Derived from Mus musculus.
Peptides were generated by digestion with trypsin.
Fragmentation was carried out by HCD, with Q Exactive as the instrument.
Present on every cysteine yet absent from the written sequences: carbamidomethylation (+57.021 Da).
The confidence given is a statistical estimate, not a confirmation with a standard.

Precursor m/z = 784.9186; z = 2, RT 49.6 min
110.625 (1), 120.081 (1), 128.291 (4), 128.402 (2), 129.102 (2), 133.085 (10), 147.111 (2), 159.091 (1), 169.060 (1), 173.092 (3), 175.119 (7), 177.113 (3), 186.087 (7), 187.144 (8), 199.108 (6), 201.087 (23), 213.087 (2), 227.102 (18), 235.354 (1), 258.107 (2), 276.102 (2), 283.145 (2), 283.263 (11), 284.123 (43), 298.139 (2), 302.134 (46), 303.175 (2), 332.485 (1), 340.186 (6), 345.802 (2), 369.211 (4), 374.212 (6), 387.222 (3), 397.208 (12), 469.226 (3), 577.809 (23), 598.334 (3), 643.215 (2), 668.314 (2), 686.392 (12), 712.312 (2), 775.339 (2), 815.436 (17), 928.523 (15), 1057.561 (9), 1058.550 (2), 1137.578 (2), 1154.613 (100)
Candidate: AETLPEIEAQLAQR
Posterior probability: 0.99
Mods: none | Molecular formula: C67H113N19O24 | Matched intensity: 81% | Cleavages seen: 10 of 13 | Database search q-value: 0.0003 | Source protein: Liprin-alpha-3 (Ppfia3, P60469) | Measured neutral mass: 1567.823 Da | Order taken from the database: A1-E2, A9-L11
What each peak is: 175.119 is y1 +R; 303.175 is y2 +Q; 374.212 is y3 +A; 686.392 is y6 +AQL; 815.436 is y7 +E; 928.523 is y8 +I; 1057.561 is y9 +E; 1154.613 is y10 +P; 577.809 is y10²⁺; 201.087 is b2 +AE; 302.134 is b3 +T; 598.334 is y5-NH3; 1137.578 is y10-NH3; 284.123 is b3-H2O; 397.208 is b4-H2O; 173.092 is a2; 199.108 is int PE-CO; 227.102 is int PE; 340.186 is int LPE; 469.226 is int PEIE